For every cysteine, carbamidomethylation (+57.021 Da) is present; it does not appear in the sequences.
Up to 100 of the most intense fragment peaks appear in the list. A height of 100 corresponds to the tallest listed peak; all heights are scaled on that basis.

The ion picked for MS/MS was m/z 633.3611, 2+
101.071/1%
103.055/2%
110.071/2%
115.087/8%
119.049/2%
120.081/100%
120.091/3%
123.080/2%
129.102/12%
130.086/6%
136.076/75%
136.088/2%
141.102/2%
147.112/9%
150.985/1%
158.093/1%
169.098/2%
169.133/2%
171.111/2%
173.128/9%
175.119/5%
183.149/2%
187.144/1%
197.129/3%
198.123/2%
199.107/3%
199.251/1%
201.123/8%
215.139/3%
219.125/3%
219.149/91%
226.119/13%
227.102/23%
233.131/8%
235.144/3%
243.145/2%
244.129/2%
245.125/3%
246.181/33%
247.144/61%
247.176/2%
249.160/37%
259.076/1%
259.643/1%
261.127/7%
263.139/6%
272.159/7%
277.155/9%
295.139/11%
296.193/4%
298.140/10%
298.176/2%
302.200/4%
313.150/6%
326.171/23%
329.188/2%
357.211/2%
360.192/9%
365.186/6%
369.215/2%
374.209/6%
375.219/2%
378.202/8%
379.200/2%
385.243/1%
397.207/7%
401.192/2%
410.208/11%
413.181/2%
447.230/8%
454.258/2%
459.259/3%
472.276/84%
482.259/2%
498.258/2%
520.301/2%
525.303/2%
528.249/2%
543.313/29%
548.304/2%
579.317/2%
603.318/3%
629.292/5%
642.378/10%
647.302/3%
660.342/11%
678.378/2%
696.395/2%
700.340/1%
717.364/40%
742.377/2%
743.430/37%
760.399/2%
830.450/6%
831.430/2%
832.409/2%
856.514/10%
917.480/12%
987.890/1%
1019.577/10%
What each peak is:
m/z 147.112: y1+ +K
m/z 246.181: y2+ +V
m/z 375.219: y3+ +E
m/z 472.276: y4+ +P
m/z 543.313: y5+ +A
m/z 272.159: y5++
m/z 642.378: y6+ +V
m/z 743.430: y7+ +T
m/z 856.514: y8+ +I
m/z 1019.577: y9+ +Y
m/z 247.144: b2+ +FV
m/z 410.208: b3+ +Y
m/z 129.102: y1-H2O+
m/z 130.086: y1-NH3+
m/z 357.211: y3-H2O+
m/z 525.303: y5-H2O+
m/z 219.149: a2+
m/z 141.102: int. AP-CO
m/z 169.098: int. AP
m/z 171.111: int. VA
m/z 173.128: int. TV-CO
m/z 187.144: int. IT-CO
m/z 197.129: int. IT-H2O
m/z 199.107: int. PE-CO
m/z 201.123: int. TV
m/z 215.139: int. IT
m/z 227.102: int. PE
m/z 235.144: int. VY-CO
m/z 249.160: int. YI-CO
m/z 263.139: int. VY
m/z 277.155: int. YI
m/z 298.140: int. APE
m/z 326.171: int. PEV
m/z 360.192: int. YIT-H2O
m/z 369.215: int. TVAP
m/z 378.202: int. YIT
m/z 385.243: int. ITVA
m/z 397.207: int. VAPE
m/z 120.081: F immonium
m/z 136.076: Y immonium
Possible identities:
#1 FVYITVAPEVK (prob. 99%)
Modified residues: none; Precursor mass error: +0.7 ppm; Explained intensity: 76%; Cleavages seen: 9 of 10; Source protein: NAD(P)-binding domain-containing protein (PTTT1_LOCUS37925, A0A8J9X9U8); Location: 181-191; Organism: Phaeodactylum tricornutum

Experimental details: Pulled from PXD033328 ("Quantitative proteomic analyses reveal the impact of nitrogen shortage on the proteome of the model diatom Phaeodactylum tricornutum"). Species: Phaeodactylum tricornutum. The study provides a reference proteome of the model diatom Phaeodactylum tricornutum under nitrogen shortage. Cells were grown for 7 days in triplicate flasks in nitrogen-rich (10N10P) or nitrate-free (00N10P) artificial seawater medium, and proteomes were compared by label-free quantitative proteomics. Sample conditions: strain: Pt1 CCMP2561; material: cells; time: 7 days. Proteolytic enzyme: trypsin. Instrument: Q Exactive HF, HCD.